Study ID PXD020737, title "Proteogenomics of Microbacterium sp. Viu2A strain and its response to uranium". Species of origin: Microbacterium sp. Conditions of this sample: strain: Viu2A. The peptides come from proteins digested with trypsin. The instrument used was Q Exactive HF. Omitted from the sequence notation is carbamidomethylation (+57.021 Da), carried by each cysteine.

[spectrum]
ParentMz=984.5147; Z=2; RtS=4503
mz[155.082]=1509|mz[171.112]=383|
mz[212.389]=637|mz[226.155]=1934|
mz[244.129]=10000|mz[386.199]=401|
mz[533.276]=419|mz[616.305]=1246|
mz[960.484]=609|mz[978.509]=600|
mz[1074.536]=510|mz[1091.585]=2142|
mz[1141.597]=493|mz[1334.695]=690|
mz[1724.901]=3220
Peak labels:
y3 +PGA	244.13
y14	1334.70
b2 +GI	171.11
b5 +GSA	386.20
b6 +F	533.28
b12	1141.60
b18	1724.90
b7-H2O	616.31
int PG	155.08
int PK	226.16
Match: GIGSAFTPKPGQGPTNTLPGA
How sure: 90%
PTMs: none; Molecular formula: C87H138N24O28; Calculated mass: 1967.0112 Da; Error: +1.8 ppm; Share of listed intensity explained: 82%; Backbone bonds with an ion: 6 of 20; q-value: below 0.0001; Protein: Paraslipin (F6W70_08185, A0A4Y4B724); Location: 289-309; Neutral mass: 1967.015 Da; Order not fixed by the main ion series: G1-I2, G3-A5, P8-Q12, G13-L18, P19-A21